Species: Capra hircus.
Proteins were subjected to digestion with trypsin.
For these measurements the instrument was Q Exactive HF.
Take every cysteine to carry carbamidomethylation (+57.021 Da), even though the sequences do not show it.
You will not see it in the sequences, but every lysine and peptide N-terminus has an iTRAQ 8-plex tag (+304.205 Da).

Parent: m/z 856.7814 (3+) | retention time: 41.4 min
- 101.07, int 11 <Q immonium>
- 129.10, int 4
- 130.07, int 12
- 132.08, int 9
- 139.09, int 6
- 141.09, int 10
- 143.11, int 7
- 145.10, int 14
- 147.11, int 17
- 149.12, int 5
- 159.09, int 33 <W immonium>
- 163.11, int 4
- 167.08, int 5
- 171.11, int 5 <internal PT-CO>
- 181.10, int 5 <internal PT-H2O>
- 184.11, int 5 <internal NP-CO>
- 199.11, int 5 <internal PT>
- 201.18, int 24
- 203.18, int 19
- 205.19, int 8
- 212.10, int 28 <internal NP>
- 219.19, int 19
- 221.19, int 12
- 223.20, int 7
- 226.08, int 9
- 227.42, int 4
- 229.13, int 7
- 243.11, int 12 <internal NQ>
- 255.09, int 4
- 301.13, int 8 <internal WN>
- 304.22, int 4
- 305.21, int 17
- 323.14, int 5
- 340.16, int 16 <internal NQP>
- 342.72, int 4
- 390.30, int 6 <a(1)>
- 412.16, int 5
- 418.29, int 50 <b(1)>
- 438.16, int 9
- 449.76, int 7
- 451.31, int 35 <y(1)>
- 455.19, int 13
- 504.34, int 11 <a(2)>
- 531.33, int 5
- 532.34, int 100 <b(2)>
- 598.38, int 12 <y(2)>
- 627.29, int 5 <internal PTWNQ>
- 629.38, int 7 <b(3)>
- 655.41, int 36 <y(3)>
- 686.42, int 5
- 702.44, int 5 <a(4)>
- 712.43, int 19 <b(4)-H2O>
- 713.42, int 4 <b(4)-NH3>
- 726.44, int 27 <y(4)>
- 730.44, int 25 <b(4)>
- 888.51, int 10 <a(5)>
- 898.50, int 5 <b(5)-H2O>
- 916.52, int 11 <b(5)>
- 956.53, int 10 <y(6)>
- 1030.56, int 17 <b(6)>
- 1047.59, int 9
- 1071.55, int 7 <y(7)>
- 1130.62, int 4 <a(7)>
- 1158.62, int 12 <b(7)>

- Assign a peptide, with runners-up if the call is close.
  1. LNPTWNQPNQDTEAGFK - high, 99%

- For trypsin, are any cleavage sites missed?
  None were missed.

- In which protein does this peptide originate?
  Uncharacterized protein (A0A8C2RGB7), residues 244 to 260 (shared; other genes: 1).

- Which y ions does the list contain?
  y1, y2, y3, y4, y6 and y7.